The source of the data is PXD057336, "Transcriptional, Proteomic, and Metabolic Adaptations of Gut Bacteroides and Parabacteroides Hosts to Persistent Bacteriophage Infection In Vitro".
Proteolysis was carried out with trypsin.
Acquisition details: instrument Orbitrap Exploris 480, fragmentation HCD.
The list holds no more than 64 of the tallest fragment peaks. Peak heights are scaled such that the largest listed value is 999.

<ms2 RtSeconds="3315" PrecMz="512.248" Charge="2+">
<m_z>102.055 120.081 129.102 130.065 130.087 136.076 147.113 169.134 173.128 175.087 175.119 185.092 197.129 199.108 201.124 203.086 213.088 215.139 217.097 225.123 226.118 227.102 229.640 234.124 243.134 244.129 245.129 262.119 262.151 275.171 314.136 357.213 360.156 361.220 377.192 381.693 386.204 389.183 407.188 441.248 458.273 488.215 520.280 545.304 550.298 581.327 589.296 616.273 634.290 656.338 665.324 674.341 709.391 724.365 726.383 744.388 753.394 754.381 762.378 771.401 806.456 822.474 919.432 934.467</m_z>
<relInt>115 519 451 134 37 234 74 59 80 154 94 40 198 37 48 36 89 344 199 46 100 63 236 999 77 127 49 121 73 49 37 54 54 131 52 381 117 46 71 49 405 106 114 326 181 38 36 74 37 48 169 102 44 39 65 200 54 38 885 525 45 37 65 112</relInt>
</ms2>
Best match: NFPDFQQK
Chance of being right: 99%
Modifications: none | Formula: C47H66N12O14 | Share of listed intensity explained: 44% | Neutral mass: 1022.481 Da
Ions assigned: imm. F (120.081); y1-H2O (129.102); y1-NH3 (130.087); y1 (147.113); a2 (234.124); b2 (262.119); y2 (275.171); internal FPD (360.156); y6^2+ (381.693); y3-NH3 (386.204); internal PDFQ (488.215); y4 (550.298); internal PDFQQ (616.273); y5 (665.324); y6 (762.378)
Likely co-fragmented peptide: ELLDKYPESPVSR, 3+, precursor 511.60. Ions: y1 (175.119); b2 (243.134); y2 (262.151); y3 (361.220); y4 (458.273); y5 (545.304); y7 (771.401); y8 (934.467)